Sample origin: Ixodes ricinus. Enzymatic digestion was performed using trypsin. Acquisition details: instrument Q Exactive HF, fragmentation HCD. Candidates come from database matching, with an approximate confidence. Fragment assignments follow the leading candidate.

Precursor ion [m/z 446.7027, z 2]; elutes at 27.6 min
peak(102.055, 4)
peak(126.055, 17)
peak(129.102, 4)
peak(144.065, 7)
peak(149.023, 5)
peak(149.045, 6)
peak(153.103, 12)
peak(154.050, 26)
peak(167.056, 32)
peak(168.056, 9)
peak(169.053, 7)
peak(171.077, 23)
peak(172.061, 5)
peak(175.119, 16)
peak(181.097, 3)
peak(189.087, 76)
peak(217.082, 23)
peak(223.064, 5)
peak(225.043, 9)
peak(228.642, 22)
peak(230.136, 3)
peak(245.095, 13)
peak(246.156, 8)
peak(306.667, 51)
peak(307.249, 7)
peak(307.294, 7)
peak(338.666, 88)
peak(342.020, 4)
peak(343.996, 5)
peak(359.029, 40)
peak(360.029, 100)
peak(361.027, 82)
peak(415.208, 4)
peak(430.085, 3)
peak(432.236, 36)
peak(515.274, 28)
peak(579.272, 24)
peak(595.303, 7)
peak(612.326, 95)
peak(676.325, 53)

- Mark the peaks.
  612.33 [y5-CH4SO], 338.67 [y5^2+], 189.09 [a2], 676.33 [y5], 306.67 [y5-CH4SO^2+], 432.24 [y3], 515.27 [y4-CH4SO], 579.27 [y4], 217.08 [b2], 175.12 [y1], 246.16 [y2], 415.21 [y3-NH3], 102.06 [immonium E]

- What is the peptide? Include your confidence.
  SEPM(ox)WAR
Reliability: 0.99
Not ruled out: n/a

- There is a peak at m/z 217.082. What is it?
  m/z 217.082 corresponds to b2, i.e. the first 2 residues (SE), charge 1+.

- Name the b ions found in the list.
  b2.

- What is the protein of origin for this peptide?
  Putative vitellogenin-2 (V5GJN1), residues 118 to 124 (other genes whose proteins hold it: 3).

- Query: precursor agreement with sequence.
  The m/z should be 446.7027 in theory, so the error is 0.0 ppm.